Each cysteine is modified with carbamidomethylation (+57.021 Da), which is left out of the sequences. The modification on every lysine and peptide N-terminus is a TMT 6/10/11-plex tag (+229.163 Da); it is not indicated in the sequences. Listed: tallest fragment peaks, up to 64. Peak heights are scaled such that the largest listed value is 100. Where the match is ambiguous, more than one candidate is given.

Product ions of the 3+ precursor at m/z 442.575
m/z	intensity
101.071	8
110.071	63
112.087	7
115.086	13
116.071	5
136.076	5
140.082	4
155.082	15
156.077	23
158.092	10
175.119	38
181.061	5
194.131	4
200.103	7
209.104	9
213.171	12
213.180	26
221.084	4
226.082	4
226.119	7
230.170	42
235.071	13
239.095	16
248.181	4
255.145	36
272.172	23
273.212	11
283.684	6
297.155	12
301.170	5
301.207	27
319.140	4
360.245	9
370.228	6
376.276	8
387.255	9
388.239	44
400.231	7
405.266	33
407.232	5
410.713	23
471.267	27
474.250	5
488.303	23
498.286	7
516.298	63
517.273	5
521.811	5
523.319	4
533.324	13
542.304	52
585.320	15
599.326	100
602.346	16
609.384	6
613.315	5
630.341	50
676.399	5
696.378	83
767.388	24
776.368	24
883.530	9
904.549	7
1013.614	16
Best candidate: ASQNPGAAQPR
Probability: 99%
Mods: only the fixed ones
Elemental formula: C52[13C]4H93N18[15N]O18
Calculated monoisotopic mass: 1324.7051 Da
Explained intensity: 65%
Cleavages seen: 10 of 10
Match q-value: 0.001
Order taken from the database: none
Peaks accounted for:
- 599.326: y6
- 696.378: y7
- 516.298: b3
- 542.304: y5
- 630.341: b4
- 388.239: b2
- 230.170: cleaved tag
- 175.119: y1
- 255.145: y2-NH3
- 301.207: b1
- 471.267: y4
- 767.388: b6-NH3
- 488.303: a3
- 272.172: y2
- 602.346: a4
- 155.082: internal-PG
- 297.155: internal-AQP
- 273.212: a1
- 158.092: y1-NH3
- 360.245: a2
- 101.071: imm. Q
- 200.103: internal-AQ
- 400.231: y3
- 498.286: b3-H2O
- 226.119: internal-QP
- 112.087: imm. R-NH3
- 370.228: b2-H2O
- 613.315: b4-NH3

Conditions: Sample organism: Homo sapiens. Recorded for this sample: material: esophageal biopsy; multiplexed: Barrett's esophagus, paired adjacent normal and non-Barrett's control biopsies. The protease used was trypsin. Analysis was carried out on Q Exactive HF-X. Multiply charged fragments may be listed at their singly charged m/z, since the data were charge-deconvoluted.